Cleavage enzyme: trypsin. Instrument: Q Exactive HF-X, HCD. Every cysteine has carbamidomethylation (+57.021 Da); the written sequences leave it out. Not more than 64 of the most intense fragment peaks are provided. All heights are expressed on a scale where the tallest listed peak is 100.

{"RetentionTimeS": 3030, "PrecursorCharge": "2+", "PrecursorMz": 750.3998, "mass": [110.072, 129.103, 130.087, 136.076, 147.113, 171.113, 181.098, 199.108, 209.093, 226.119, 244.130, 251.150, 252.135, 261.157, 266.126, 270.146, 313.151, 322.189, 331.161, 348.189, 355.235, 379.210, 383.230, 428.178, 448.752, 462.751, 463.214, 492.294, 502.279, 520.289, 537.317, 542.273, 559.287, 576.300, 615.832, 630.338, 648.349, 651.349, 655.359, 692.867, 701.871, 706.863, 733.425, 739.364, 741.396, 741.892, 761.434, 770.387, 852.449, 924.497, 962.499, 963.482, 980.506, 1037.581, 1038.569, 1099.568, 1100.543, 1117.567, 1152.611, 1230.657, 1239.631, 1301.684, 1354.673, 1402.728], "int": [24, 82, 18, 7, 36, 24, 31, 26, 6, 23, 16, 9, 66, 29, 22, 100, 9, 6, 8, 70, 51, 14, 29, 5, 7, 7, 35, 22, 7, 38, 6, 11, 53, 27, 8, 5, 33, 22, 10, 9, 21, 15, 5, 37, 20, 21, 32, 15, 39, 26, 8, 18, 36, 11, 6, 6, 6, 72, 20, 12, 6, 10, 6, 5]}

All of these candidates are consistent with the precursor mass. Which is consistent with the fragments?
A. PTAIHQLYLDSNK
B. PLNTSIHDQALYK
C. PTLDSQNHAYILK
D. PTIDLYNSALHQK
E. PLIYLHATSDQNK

Answer: A
Matches (b and y ions) = 27 for A, 3 for B, 6 for C, 6 for D and 5 for E.

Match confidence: firm
Ion assignments: immonium H at 110.072 | y1-H2O at 129.103 | y1-NH3 at 130.087 | immonium Y at 136.076 | y1 at 147.113 | a2 at 171.113 | b2-H2O at 181.098 | b2 at 199.108 | y2-NH3 at 244.130 | internal-IH at 251.150 | b3-H2O at 252.135 | y2 at 261.157 | internal-HQ at 266.126 | b3 at 270.146 | internal-AIH at 322.189 | y3-NH3 at 331.161 | y3 at 348.189 | a4 at 355.235 | internal-IHQ at 379.210 | b4 at 383.230 | b8^2+ at 462.751 | y4 at 463.214 | a5 at 492.294 | b5-H2O at 502.279 | b5 at 520.289 | internal-HQLY at 542.273 | y9^2+ at 559.287 | y5 at 576.300 | y10^2+ at 615.832 | b6-H2O at 630.338 | b6 at 648.349 | y11^2+ at 651.349 | y12-H2O^2+ at 692.867 | y12^2+ at 701.871 | y6 at 739.364 | precursor-H2O^2+ at 741.396 | precursor-NH3^2+ at 741.892 | b7 at 761.434 | y7 at 852.449 | b8 at 924.497 | y8-H2O at 962.499 | y8-NH3 at 963.482 | y8 at 980.506 | b9 at 1037.581 | y9-NH3 at 1100.543 | y9 at 1117.567 | b10 at 1152.611 | y10 at 1230.657 | b11 at 1239.631 | y11 at 1301.684 | y12 at 1402.728